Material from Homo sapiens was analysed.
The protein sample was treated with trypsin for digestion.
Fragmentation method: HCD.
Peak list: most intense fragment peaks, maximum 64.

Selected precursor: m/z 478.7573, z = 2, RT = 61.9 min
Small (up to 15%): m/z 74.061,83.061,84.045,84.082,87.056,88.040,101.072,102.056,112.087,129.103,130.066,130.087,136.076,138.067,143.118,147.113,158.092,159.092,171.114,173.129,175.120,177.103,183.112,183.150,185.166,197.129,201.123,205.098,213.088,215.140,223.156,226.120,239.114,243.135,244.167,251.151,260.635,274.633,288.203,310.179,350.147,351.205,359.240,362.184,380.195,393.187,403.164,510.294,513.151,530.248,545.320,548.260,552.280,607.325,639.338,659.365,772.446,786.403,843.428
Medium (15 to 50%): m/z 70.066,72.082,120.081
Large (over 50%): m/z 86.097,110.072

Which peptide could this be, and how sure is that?
LGFESIYK (near certain, 99%)

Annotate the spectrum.
imm(E-H2O) = 84.045; imm(K-NH3) = 84.082; imm(L/I) = 86.097; imm(E) = 102.056; imm(F) = 120.081; y(1)-H2O+ = 129.103; y(1)-NH3+ = 130.087; imm(Y) = 136.076; a(2)+ = 143.118; y(1)+ = 147.113; b(2)+ = 171.114; y(2)+ = 310.179; y(4)+ = 510.294; y(5)+ = 639.338; y(6)+ = 786.403; y(7)+ = 843.428